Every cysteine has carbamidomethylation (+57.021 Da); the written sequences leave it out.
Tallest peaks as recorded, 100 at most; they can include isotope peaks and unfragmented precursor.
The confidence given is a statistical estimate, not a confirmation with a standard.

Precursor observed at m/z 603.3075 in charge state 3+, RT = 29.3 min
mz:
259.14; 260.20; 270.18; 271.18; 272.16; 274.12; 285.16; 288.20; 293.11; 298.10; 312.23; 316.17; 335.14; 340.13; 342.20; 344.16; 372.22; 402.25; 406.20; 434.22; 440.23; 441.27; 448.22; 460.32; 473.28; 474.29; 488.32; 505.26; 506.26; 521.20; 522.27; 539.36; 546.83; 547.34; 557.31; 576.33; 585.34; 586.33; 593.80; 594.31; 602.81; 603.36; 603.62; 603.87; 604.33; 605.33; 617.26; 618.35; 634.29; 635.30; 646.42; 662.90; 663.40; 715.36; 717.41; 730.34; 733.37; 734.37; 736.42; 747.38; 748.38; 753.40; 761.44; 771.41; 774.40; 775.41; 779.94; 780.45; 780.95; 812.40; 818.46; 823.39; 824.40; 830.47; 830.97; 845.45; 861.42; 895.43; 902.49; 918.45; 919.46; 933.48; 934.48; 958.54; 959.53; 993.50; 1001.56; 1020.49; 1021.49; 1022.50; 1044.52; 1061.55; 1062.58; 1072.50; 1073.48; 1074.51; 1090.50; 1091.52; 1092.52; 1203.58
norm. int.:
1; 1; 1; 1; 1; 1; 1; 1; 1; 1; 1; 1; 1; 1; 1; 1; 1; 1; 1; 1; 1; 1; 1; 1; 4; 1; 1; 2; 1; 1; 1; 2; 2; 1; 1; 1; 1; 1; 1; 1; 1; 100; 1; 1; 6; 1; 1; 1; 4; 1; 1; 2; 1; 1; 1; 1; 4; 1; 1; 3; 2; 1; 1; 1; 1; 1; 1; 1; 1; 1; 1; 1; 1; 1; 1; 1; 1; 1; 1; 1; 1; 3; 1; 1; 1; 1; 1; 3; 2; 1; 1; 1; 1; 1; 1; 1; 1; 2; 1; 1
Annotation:
mz,ion
260.20,y2
460.32,y4
646.42,y6
761.44,y7
818.46,y8
933.48,y9
1061.55,y10
521.20,b5
634.29,b6
372.22,y7-H2O 2+
1044.52,y10-NH3
522.27,y10-H2O 2+
617.26,b6-NH3
730.34,b7-NH3
285.16,internal GNL
335.14,internal YGN
448.22,internal YGNL
635.30,b6 isotope
934.48,y9 isotope
First choice: DAYGNLLQDGDSVTVIK [0.99]
PTMs: none | Molecular formula: C78H126N20O29 | Monoisotopic mass: 1806.9000 Da | Error: +0.4 ppm | Bonds covered: 9 of 16 | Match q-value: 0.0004 | Taxon: Myxococcus xanthus | Order taken from the database: D1-N5, S12-V13, T14-V15, I16-K17
Likely co-fragmented peptide: IASWLEAMQR (2+, m/z 602.81): b3 272.16, y3 434.22, y4 505.26, y6 747.38, b7 771.41, y8 1020.49

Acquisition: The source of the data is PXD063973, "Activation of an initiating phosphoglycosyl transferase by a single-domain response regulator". Taxon: Myxococcus xanthus DK 1622. Experimental condition: strain: DK1622 background; material: cells. Protein digestion was performed with trypsin. Mass spectrometer: Orbitrap Exploris 480. Fragmentation method: HCD.